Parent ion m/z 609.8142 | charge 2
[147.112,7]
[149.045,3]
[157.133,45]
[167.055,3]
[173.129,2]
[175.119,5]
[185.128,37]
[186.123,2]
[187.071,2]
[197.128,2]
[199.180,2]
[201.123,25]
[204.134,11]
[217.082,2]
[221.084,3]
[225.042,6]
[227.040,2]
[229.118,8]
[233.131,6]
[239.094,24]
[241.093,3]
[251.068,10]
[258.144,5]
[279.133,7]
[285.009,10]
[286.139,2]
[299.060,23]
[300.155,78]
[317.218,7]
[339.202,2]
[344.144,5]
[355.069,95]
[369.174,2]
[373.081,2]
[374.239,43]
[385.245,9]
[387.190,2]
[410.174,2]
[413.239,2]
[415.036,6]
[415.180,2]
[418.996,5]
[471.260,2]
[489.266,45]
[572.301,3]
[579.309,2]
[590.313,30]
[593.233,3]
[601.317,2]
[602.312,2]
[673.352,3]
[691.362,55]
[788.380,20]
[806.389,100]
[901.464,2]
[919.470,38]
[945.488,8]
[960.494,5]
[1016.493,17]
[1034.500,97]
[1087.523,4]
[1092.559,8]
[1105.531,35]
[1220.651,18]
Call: LADLDTTDGLGK
Conf.: 99%
Also possible: n/a
Chemical formula: C51H87N13O21
Calculated monoisotopic mass: 1217.6139 Da
Mass error: -0.1 ppm
Protein match: Nidogen-1 (NID1, P14543)
Position in protein: 108-119
Termini: one end was not made by the enzyme
Residues the ladder does not order: none
Peak annotations: y1 147.112, a2 157.133, b2 185.128, y2-18 186.123, internal AD 187.071, internal DL-28 201.123, y2 204.134, internal DT 217.082, internal DL 229.118, internal DGL 286.139, b3 300.155, y3 317.218, internal DLD 344.144, y4 374.239, a4 385.245, b4 413.239, internal ADLD 415.180, y5-18 471.260, y5 489.266, y6-18 572.301, y6 590.313, y7-18 673.352, y7 691.362, y8-18 788.380, y8 806.389, y9-18 901.464, y9 919.470, y10-18 1016.493, y10 1034.500, y11-18 1087.523, y11 1105.531

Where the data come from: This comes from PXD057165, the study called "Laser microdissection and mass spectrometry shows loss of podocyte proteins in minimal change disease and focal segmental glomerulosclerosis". Sample: Homo sapiens. Conditions of this sample: material: kidney glomeruli (laser-microdissected, FFPE biopsy); clinical group: membranous nephropathy. The protease used was trypsin. Acquisition instrument: Q Exactive.